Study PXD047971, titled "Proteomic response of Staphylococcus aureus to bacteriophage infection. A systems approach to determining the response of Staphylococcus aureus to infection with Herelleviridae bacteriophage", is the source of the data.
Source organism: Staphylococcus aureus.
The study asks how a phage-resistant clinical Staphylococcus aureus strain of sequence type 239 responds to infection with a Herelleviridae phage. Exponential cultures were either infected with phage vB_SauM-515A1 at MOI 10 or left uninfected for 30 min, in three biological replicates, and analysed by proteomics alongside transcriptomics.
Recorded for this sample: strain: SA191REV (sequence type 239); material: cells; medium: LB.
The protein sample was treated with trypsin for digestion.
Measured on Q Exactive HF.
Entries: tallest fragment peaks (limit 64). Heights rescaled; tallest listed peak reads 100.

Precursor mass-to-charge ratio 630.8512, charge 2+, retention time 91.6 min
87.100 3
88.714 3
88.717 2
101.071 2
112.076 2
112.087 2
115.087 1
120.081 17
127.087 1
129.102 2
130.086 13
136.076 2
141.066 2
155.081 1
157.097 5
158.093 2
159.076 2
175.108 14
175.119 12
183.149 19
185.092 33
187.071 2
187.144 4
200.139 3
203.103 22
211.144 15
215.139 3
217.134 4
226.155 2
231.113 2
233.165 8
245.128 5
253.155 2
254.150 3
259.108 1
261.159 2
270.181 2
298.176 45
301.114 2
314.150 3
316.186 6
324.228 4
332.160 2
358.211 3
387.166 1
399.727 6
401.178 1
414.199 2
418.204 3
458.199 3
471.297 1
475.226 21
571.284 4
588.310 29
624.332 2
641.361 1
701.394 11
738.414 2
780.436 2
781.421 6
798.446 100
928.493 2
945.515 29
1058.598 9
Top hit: TTIFPILGGGER
Match confidence: 99%
PTMs: none
Chemical formula: C57H93N15O17
Bond coverage: 8 of 11
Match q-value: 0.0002
Protein match: Global transcriptional regulator CodY (codY, P63843)
Species: Staphylococcus aureus
Precursor neutral mass: 1259.688 Da
Peak labels: y1 175.119, y4 418.204, y5 475.226, y6 588.310, y7 701.394, y8 798.446, y8²⁺ 399.727, y9 945.515, y10 1058.598, b2 203.103, b3 316.186, y1-NH3 158.093, y4-NH3 401.178, y5-NH3 458.199, y6-NH3 571.284, y8-H2O 780.436, y8-NH3 781.421, y9-NH3 928.493, b2-H2O 185.092, b3-H2O 298.176, a2 175.108, internal GE-CO 159.076, internal PI-CO 183.149, internal GE 187.071, internal TI-CO 187.144, internal PI 211.144, internal TI 215.139, internal FP-CO 217.134, internal IF-CO 233.165, internal FP 245.128, internal IF 261.159, internal GGGE 301.114, internal PIL 324.228, internal IFP 358.211, internal IFPI 471.297, Imm-R-NH3 112.087, Imm-F 120.081